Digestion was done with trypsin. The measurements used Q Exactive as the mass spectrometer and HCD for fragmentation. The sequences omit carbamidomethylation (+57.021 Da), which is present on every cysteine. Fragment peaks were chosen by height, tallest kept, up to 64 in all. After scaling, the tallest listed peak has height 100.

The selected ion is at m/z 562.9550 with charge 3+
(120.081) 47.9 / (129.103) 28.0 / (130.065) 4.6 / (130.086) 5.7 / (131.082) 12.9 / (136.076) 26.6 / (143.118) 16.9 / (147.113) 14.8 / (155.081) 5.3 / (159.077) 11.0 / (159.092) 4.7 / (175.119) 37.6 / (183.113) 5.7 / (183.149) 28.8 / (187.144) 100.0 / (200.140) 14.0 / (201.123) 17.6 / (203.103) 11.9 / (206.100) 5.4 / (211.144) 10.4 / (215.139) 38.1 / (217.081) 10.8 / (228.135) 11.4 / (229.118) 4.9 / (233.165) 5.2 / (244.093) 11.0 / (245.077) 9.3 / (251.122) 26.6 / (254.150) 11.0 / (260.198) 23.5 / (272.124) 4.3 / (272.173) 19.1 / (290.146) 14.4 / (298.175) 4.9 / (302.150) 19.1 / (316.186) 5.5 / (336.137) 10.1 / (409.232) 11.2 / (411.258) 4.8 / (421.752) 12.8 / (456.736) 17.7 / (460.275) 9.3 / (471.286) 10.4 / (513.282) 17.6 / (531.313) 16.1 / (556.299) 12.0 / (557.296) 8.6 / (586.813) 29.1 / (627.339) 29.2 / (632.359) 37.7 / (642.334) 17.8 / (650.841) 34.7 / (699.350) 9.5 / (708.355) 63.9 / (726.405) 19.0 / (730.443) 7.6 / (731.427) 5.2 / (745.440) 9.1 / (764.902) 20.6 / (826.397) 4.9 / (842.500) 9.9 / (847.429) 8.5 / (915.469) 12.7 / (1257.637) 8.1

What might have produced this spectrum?
  GTLDQFISHLREDR (confidence 99%)

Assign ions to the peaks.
{"y1": 175.119, "y2": 290.146, "y7²⁺": 456.736, "y8²⁺": 513.282, "y9²⁺": 586.813, "y10²⁺": 650.841, "y11²⁺": 708.355, "y12²⁺": 764.902, "b2": 159.077, "y10-NH3²⁺": 642.334, "b3-H2O": 254.150, "a2": 131.082, "Imm-F": 120.081}

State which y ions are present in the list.
y1, y2, y7, y8, y9, y10, y11 and y12.